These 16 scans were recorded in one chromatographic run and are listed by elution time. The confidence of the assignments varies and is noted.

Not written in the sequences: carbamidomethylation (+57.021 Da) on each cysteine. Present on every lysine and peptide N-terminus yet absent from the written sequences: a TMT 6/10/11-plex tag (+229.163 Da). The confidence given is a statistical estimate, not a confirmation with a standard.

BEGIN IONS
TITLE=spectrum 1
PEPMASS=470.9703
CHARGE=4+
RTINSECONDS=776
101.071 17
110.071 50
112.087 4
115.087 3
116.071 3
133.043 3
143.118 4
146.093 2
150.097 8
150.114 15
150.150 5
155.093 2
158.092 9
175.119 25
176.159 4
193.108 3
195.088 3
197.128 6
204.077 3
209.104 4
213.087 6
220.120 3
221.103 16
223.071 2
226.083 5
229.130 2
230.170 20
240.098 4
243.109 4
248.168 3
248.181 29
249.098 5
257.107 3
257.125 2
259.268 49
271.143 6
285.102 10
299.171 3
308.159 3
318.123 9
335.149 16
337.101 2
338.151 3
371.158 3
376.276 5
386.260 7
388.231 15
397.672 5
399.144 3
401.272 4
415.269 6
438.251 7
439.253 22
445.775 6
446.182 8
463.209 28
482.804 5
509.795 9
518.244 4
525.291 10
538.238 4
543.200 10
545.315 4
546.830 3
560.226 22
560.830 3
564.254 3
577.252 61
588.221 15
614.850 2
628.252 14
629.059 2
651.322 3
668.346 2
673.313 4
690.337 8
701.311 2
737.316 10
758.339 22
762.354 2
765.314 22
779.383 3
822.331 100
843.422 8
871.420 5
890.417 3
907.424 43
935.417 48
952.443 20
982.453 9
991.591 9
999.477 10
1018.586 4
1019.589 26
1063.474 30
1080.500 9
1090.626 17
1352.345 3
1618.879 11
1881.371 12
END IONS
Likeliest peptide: not identified

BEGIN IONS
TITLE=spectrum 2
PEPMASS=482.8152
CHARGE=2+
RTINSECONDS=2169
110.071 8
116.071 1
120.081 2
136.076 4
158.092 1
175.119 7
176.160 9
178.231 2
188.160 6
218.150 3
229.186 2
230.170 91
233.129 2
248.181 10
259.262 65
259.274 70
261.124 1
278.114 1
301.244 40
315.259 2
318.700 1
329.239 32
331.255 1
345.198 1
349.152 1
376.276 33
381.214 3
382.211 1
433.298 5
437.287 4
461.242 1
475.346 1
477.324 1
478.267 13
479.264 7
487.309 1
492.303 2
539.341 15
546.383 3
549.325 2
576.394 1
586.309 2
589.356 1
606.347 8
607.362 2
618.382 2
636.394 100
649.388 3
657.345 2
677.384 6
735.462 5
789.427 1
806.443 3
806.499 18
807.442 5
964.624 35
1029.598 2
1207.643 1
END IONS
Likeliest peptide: none found

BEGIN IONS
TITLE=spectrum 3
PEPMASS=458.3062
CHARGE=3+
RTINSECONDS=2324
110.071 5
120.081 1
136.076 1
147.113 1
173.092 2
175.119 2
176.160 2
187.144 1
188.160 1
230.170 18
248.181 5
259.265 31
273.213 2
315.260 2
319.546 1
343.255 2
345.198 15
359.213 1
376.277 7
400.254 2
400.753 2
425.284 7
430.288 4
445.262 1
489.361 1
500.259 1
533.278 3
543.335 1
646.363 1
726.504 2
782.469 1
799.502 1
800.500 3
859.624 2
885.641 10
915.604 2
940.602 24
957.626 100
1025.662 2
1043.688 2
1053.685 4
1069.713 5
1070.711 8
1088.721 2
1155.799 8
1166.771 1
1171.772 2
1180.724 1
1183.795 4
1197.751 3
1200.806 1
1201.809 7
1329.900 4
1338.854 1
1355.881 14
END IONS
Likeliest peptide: unassigned

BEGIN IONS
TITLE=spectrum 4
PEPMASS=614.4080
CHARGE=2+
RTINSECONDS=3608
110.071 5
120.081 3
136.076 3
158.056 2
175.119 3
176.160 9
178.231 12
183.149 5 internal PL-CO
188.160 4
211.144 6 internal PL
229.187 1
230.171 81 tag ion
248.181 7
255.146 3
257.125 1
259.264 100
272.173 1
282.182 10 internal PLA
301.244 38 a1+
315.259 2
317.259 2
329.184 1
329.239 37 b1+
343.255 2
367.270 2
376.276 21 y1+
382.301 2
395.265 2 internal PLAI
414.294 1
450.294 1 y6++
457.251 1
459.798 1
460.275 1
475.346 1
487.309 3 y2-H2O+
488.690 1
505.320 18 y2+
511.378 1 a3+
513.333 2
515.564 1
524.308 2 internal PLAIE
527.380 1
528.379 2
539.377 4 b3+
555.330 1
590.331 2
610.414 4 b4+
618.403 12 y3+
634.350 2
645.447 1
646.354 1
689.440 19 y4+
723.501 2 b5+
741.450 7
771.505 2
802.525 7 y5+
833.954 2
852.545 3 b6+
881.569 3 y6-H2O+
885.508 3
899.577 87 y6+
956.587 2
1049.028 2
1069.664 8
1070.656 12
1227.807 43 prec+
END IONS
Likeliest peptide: VPLAIEK
Confidence: probable, 90%
Competing matches: none found
Bond coverage: 6 of 6; Stretches of unproven order: none

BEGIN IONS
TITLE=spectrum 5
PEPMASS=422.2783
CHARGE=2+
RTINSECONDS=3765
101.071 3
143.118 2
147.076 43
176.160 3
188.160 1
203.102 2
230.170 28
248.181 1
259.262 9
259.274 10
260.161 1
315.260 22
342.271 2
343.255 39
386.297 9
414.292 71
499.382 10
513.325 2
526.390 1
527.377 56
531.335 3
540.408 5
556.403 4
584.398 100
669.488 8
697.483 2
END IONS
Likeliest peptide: no confident match

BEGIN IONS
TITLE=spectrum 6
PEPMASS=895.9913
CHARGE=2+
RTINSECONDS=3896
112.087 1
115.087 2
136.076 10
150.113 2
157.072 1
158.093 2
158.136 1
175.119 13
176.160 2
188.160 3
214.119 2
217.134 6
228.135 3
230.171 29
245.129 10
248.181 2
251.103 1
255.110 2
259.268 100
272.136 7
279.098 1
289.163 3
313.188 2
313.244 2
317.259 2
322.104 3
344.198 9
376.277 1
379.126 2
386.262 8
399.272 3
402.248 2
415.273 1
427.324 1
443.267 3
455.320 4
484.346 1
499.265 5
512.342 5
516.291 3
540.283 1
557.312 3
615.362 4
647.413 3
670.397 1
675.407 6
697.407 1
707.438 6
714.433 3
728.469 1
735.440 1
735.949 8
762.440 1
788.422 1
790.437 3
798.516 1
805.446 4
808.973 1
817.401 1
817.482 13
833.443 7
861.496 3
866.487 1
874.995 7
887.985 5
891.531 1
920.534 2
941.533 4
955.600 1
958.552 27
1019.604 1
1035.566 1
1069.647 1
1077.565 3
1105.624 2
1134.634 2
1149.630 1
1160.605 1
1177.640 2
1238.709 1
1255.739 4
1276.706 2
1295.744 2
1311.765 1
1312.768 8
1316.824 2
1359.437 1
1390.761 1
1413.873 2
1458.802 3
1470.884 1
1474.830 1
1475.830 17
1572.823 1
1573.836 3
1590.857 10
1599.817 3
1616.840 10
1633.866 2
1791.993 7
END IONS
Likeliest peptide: no reliable match

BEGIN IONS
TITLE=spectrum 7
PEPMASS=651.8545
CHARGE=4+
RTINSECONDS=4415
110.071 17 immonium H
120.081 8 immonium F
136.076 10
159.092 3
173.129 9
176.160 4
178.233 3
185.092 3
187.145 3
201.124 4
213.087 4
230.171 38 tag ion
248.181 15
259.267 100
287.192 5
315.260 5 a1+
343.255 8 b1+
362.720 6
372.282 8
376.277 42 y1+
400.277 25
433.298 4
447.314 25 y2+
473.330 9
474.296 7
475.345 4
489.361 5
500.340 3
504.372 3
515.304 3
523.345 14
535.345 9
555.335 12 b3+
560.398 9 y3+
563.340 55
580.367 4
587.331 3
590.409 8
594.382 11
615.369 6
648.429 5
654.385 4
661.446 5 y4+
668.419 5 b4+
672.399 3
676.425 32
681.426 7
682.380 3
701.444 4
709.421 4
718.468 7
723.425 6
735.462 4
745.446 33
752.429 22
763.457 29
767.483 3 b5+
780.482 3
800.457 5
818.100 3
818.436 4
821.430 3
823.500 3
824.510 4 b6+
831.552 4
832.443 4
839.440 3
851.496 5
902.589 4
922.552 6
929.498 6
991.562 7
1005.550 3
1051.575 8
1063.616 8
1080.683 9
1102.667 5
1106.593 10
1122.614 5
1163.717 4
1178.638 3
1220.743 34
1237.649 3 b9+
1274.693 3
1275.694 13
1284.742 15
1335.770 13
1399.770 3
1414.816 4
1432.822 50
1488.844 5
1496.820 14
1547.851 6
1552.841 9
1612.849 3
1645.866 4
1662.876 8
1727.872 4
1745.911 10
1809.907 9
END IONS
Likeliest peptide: IPDIVGHM(+15.99)EIM(+15.99)FNNATIAK
Confidence: secure, 98%
Competing matches: none found
Bond coverage: 10 of 18; Stretches of unproven order: P2-D3, H7-E9, I10-A15

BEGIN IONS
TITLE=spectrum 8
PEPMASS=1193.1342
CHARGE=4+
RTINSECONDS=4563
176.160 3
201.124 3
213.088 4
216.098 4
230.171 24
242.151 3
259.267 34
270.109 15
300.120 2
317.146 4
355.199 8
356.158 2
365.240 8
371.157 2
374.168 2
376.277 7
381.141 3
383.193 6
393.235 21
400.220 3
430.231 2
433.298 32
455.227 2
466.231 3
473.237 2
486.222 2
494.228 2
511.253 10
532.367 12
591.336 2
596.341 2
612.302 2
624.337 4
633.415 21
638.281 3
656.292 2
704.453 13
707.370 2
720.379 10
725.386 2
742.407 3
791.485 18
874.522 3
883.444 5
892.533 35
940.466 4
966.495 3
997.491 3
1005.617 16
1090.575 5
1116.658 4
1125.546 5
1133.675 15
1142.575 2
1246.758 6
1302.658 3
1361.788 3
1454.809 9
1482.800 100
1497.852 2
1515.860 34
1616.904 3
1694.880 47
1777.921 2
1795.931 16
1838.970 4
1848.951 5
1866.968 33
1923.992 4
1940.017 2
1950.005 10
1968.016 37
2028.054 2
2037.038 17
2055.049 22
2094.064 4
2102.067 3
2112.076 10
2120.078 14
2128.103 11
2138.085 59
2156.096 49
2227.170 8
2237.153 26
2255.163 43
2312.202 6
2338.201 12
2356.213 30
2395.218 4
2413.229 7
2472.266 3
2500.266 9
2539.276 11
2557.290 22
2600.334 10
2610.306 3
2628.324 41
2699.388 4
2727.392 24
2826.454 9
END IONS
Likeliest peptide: none found

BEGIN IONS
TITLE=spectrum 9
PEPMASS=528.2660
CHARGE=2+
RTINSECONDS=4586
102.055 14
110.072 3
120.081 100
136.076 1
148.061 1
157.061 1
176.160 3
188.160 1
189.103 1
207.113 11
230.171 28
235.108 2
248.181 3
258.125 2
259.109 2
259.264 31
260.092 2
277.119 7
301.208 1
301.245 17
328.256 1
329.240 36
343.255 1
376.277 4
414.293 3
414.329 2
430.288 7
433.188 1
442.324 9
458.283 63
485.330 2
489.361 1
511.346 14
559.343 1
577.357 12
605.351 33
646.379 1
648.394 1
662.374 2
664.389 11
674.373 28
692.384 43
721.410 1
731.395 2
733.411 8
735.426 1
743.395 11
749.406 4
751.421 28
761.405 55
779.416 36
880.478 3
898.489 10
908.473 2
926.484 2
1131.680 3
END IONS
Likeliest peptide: unassigned

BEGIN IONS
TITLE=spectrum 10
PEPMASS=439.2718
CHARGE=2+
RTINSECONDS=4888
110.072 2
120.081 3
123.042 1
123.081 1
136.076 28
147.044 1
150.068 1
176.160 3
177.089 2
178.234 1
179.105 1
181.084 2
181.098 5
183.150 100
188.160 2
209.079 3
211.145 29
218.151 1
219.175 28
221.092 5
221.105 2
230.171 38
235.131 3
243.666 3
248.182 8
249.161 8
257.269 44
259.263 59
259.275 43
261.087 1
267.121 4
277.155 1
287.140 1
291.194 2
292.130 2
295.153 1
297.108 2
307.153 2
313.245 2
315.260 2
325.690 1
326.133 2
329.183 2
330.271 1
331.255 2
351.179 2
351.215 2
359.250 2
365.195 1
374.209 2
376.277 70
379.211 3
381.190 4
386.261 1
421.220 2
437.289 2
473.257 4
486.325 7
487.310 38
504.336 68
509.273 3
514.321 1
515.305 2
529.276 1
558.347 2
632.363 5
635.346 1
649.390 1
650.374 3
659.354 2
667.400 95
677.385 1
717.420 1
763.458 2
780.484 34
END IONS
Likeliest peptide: unidentified

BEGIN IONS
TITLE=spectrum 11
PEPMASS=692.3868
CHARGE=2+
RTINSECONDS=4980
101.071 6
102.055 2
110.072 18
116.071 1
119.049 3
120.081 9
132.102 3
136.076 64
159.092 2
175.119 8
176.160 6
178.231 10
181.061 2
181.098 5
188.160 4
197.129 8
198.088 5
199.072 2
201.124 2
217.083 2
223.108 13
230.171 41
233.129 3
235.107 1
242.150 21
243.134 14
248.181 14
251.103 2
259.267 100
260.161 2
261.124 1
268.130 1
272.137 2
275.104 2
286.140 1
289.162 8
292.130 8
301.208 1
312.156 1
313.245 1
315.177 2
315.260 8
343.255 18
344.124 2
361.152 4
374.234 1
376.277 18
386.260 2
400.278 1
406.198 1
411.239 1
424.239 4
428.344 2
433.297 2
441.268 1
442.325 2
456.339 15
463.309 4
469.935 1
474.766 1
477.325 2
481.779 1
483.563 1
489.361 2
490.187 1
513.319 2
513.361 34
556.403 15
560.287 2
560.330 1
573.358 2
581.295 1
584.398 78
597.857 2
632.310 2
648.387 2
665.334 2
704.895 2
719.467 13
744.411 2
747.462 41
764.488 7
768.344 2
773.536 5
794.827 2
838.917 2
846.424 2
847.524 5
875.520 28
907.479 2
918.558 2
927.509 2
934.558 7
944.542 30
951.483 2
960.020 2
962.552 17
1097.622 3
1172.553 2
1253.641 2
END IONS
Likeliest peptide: no peptide assigned

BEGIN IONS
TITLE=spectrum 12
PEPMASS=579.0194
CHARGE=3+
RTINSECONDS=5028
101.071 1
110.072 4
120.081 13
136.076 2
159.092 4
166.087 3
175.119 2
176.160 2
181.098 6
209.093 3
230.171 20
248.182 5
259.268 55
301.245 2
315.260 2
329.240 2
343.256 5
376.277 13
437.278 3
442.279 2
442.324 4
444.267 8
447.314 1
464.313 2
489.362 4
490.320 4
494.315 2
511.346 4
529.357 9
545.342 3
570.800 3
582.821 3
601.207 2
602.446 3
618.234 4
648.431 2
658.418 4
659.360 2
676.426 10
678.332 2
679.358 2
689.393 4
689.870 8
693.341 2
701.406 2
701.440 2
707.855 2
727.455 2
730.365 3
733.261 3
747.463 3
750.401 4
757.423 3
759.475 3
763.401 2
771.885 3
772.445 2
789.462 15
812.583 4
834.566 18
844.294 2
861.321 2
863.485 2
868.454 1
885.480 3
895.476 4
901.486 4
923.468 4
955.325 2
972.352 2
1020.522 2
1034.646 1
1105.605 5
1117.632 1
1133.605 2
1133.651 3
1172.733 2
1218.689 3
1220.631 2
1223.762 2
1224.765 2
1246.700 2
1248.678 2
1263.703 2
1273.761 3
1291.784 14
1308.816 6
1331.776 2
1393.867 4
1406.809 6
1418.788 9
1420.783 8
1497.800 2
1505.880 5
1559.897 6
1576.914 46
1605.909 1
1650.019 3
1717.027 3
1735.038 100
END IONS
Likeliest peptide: no peptide assigned

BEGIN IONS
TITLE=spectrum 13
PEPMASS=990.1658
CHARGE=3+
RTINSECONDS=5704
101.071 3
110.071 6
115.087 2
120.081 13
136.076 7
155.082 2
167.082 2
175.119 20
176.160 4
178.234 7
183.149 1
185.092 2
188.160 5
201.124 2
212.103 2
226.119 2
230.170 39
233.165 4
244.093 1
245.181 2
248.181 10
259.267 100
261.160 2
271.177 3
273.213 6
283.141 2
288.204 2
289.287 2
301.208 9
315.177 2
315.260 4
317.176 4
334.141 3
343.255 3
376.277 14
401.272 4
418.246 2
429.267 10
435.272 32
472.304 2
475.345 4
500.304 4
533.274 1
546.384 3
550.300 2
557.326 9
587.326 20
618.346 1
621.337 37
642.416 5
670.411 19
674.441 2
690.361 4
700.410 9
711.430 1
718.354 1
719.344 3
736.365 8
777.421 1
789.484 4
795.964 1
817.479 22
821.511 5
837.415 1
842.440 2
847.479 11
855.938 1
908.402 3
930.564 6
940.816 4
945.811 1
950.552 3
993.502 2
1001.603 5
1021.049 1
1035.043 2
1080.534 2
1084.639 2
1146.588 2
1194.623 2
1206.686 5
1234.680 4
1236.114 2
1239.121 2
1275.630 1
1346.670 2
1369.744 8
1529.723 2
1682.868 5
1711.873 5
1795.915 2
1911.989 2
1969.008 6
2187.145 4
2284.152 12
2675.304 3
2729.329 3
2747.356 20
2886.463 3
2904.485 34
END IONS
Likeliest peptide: no reliable match

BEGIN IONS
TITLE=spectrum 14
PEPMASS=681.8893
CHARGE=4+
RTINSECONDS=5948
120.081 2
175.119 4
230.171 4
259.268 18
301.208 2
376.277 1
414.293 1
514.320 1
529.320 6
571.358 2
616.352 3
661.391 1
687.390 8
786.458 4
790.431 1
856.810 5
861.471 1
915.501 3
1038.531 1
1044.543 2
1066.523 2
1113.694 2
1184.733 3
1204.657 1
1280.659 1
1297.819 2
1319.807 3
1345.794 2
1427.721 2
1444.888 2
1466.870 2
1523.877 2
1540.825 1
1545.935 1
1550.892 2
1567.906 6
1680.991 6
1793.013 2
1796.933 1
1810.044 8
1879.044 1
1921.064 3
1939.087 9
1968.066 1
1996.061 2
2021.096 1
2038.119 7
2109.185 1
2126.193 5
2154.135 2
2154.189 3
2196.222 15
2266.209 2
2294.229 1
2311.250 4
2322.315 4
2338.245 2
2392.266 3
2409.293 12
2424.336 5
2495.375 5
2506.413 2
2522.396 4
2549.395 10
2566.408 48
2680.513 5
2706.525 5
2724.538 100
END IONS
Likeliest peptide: no reliable match

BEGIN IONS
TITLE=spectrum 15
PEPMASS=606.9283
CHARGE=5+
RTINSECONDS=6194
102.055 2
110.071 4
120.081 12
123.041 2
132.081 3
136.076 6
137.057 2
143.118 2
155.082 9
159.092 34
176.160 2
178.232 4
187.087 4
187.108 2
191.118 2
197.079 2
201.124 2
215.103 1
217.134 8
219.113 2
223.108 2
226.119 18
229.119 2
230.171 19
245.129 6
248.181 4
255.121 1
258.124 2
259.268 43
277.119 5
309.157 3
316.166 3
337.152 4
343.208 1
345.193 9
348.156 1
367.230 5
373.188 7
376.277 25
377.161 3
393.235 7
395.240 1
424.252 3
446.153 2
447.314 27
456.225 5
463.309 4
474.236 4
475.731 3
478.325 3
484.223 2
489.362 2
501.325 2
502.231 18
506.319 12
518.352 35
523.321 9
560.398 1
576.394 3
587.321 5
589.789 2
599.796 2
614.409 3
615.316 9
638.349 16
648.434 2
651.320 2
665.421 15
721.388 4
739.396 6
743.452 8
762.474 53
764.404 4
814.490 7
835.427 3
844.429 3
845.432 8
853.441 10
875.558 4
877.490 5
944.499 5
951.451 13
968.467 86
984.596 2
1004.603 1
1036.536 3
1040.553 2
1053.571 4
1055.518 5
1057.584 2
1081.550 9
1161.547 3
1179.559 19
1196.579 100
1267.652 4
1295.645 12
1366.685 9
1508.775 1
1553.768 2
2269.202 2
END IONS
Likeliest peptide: unassigned

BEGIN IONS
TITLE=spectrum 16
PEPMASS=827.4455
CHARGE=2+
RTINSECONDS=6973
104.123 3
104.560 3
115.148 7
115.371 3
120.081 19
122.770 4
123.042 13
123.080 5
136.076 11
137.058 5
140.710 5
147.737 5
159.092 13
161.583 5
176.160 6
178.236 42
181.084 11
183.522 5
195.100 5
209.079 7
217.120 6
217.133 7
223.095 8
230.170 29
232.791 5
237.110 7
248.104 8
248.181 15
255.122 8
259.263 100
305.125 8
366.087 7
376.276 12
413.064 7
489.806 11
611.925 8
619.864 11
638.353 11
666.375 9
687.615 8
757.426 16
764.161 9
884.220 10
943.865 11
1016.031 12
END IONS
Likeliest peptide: no confident match

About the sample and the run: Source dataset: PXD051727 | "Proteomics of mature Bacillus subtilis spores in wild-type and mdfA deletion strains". The material is from Bacillus subtilis PY79. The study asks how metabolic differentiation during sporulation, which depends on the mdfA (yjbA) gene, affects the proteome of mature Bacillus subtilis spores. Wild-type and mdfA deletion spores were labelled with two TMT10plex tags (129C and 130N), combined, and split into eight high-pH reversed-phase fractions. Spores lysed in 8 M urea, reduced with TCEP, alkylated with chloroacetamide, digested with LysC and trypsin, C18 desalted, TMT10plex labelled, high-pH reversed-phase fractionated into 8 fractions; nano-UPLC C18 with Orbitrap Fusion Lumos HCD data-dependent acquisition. Experimental condition: strain: PY79; material: mature spores; extract: high pH reversed-phase peptide fraction; fraction: 5. Digestion of the proteins employed trypsin.